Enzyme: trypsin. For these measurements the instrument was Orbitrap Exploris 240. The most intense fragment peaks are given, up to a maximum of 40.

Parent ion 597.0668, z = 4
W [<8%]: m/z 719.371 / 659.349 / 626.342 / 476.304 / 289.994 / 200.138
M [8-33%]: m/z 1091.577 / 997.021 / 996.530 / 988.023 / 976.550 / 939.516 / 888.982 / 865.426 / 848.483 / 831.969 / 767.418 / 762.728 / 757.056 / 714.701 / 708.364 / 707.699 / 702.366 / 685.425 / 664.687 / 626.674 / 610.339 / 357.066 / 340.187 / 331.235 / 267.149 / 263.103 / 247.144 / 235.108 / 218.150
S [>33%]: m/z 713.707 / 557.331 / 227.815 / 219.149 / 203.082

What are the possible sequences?
VFFDTNKSNIKDQYKPEIAK
Reliability: very high, 99%
Next best: -

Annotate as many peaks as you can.
y2: 218.150
y3: 331.235
y5: 557.331
y6: 685.425
y7: 848.483
y8: 976.550
y9: 1091.577
y10^2: 610.339
y13^2: 767.418
y16^3: 626.342
y17^2: 996.530
y17^3: 664.687
y18^3: 713.707
y19^3: 762.728
b2: 247.144
y2-18: 200.138
y17-17^2: 988.023
a2: 219.149
internal-FD-28: 235.108
internal-FD: 263.103
internal-PEI: 340.187
y16^3+i: 626.674

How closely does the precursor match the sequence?
The theoretical value, m/z 597.0667, yields a relative error of +0.2 ppm.

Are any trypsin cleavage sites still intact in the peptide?
2 found, after K7 and K11.